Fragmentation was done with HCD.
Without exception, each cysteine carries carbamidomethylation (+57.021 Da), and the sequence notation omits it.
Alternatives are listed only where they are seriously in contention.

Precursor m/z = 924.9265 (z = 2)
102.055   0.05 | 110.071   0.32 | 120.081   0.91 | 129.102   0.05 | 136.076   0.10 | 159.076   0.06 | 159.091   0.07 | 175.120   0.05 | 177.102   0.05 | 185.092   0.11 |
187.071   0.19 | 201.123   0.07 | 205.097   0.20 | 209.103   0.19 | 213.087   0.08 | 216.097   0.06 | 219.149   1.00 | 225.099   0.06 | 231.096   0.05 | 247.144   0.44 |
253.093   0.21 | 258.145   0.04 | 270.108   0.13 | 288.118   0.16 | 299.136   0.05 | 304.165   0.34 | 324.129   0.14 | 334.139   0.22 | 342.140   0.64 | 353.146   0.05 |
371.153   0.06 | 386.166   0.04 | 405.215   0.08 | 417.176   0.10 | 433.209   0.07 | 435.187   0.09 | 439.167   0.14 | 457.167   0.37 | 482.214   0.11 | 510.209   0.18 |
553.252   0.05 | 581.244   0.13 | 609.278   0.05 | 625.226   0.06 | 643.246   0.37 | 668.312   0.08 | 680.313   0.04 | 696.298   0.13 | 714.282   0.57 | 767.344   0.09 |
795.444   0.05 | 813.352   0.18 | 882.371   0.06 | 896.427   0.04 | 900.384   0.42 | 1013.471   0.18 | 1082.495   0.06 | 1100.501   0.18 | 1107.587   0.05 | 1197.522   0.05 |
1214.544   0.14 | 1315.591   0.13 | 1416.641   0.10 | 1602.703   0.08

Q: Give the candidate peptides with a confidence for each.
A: VFGETTNSLSVAWDHAD
Confidence in the match: 0.99

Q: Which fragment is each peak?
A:
342.140	y3
457.167	y4
643.246	y5
714.282	y6
813.352	y7
900.384	y8
1013.471	y9
1100.501	y10
1214.544	y11
1315.591	y12
1416.641	y13
1602.703	y15
247.144	b2
304.165	b3
433.209	b4
187.071	y2-H2O
324.129	y3-H2O
882.371	y8-H2O
1082.495	y10-H2O
1197.522	y11-NH3
219.149	a2
405.215	a4
177.102	FG-CO internal
201.123	SL internal
205.097	FG internal
209.103	HA internal
213.087	ET-H2O internal
216.097	TN internal
225.099	DH-CO internal
231.096	ET internal
253.093	DH internal
258.145	SVA internal
270.108	GET-H2O internal
288.118	GET internal
334.139	FGE internal
435.187	FGET internal
510.209	AWDH internal
102.055	imm E
110.071	imm H
120.081	imm F
159.091	imm W

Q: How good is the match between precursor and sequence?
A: From the calculated m/z, 924.9236, an error of +3.2 ppm follows.